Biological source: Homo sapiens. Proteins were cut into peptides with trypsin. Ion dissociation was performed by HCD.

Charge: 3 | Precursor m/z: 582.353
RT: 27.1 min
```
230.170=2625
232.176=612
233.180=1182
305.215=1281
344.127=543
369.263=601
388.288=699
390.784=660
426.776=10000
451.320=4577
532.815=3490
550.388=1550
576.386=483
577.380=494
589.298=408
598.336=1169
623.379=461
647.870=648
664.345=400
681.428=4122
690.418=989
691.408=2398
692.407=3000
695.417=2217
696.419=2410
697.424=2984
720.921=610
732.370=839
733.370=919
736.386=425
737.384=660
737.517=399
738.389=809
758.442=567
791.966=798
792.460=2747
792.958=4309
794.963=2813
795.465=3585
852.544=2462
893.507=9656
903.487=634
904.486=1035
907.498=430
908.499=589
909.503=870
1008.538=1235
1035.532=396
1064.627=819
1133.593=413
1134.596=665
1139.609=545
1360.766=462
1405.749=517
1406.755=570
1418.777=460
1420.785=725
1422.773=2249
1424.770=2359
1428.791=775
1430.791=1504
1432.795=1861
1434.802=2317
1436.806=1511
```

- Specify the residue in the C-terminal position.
  Lysine, written K.

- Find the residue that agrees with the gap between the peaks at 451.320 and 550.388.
  The two peaks differ by 99.068; this matches valine (V), residue mass 99.068.

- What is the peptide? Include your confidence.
  [TMTpro]-K[TMTpro]DPDMVK[TMTpro] 98%

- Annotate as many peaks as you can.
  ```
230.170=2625 n/a
232.176=612 n/a
233.180=1182 n/a
305.215=1281 tag ion
344.127=543 int PDM
369.263=601 b1++
388.288=699 n/a
390.784=660 n/a
426.776=10000 b2++
451.320=4577 y1
532.815=3490 b4++
550.388=1550 y2
576.386=483 n/a
577.380=494 n/a
589.298=408 n/a
598.336=1169 b5++
623.379=461 n/a
647.870=648 b6++
664.345=400 n/a
681.428=4122 y3
690.418=989 n/a
691.408=2398 n/a
692.407=3000 n/a
695.417=2217 n/a
696.419=2410 n/a
697.424=2984 n/a
720.921=610 n/a
732.370=839 n/a
733.370=919 n/a
736.386=425 n/a
737.384=660 n/a
737.517=399 b1
738.389=809 n/a
758.442=567 n/a
791.966=798 n/a
792.460=2747 n/a
792.958=4309 n/a
794.963=2813 n/a
795.465=3585 n/a
852.544=2462 b2
893.507=9656 y5
903.487=634 n/a
904.486=1035 n/a
907.498=430 n/a
908.499=589 n/a
909.503=870 n/a
1008.538=1235 y6
1035.532=396 n/a
1064.627=819 b4
1133.593=413 n/a
1134.596=665 n/a
1139.609=545 n/a
1360.766=462 n/a
1405.749=517 n/a
1406.755=570 n/a
1418.777=460 n/a
1420.785=725 n/a
1422.773=2249 n/a
1424.770=2359 n/a
1428.791=775 n/a
1430.791=1504 n/a
1432.795=1861 n/a
1434.802=2317 n/a
1436.806=1511 n/a
```

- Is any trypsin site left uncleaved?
  Count: 1. Location: after K1.

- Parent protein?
  Alanine--tRNA ligase, cytoplasmic (AARS1, P49588), residues 366 to 372.